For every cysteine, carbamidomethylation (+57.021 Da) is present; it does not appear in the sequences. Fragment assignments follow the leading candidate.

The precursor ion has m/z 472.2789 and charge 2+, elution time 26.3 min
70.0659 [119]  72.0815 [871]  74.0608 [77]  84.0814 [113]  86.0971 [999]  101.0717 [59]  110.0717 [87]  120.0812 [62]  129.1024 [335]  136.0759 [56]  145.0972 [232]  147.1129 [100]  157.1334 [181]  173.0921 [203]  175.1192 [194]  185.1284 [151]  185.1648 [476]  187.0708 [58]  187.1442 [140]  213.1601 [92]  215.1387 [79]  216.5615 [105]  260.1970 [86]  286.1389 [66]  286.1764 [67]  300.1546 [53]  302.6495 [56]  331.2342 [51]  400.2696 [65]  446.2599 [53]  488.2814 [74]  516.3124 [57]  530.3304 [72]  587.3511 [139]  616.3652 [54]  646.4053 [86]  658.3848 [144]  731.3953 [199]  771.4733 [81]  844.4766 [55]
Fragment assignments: imm V at 72.0815 | imm K-NH3 at 84.0814 | imm L/I at 86.0971 | y1-H2O at 129.1024 | y1 at 147.1129 | int(AI-CO) at 157.1334 | int(AI) at 185.1284 | a2 at 185.1648 | int(DA) at 187.0708 | b2 at 213.1601 | y2 at 260.1970 | int(DAV) at 286.1389 | int(LDA) at 300.1546 | y3 at 331.2342 | y4 at 446.2599 | y6 at 616.3652 | y7 at 731.3953 | y8 at 844.4766
Rank 1: VLDAVDAIK
Assignment confidence: 99%
Explained intensity: 64%
Cleavages seen: 7 of 8
Observed mass: 942.543 Da
Stretches of unproven order: A4-V5
Likely also present: TALAVEIAR [z=2] - b2 at 173.0921 | y1 at 175.1192 | b3 at 286.1764 | y4 at 488.2814 | y5 at 587.3511 | y6 at 658.3848 | y7 at 771.4733

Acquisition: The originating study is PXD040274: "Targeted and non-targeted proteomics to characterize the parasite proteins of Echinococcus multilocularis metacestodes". This sample is of Echinococcus multilocularis origin. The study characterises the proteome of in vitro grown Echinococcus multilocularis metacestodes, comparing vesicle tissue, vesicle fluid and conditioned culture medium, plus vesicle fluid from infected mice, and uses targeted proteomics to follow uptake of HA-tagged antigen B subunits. Conditions of this sample: material: metacestode vesicle tissue; method: nanoLC C18, Q Exactive, data-dependent label-free. The protease here was trypsin. Fragmentation was carried out by HCD.